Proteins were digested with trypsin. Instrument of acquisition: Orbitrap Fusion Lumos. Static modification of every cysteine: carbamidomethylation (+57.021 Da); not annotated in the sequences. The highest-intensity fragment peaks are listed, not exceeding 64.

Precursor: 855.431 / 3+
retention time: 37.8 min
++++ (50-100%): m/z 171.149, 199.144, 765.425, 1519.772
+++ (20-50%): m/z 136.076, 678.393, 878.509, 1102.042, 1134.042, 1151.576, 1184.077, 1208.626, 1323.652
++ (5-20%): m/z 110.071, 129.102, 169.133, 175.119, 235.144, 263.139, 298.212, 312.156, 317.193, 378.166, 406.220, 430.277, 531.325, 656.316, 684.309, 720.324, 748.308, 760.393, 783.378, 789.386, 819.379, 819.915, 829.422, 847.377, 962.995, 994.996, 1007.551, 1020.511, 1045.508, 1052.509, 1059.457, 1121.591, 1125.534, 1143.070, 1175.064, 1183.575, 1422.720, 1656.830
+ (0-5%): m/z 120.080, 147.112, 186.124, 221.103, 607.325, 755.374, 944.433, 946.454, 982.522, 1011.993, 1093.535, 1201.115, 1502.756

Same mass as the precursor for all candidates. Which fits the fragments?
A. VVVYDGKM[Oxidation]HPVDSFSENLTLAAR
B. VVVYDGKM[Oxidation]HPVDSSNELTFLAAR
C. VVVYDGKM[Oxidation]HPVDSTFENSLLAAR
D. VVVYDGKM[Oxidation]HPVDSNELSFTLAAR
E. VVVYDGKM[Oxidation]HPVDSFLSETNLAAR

Final answer: D, VVVYDGKM[Oxidation]HPVDSNELSFTLAAR. The counts of b and y ions that match are 18 for A, 18 for B, 17 for C, 22 for D and 17 for E.

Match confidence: very high
Identified fragments: 110.071 H immonium | 120.080 F immonium | 136.076 Y immonium | 171.149 a2 | 175.119 y1 | 186.124 int GK | 199.144 b2 | 235.144 int VY-CO | 263.139 int VY | 298.212 b3 | 312.156 int PVD | 317.193 y3 | 378.166 int VYD | 430.277 y4 | 531.325 y5 | 678.393 y6 | 760.393 y14++ | 765.425 y7 | 789.386 y21+++ | 819.915 y15-H2O++ | 878.509 y8 | 962.995 y18-CH4SO++ | 994.996 y18++ | 1007.551 y9 | 1020.511 y19-CH4SO++ | 1045.508 b9 | 1052.509 y19++ | 1102.042 y20-CH4SO++ | 1121.591 y10 | 1125.534 b10-NH3 | 1134.042 y20++ | 1151.576 y21-CH4SO++ | 1175.064 y21-NH3++ | 1183.575 y21++ | 1184.077 y21++ 13C | 1208.626 y11 | 1323.652 y12 | 1422.720 y13 | 1502.756 y14-NH3 | 1519.772 y14 | 1656.830 y15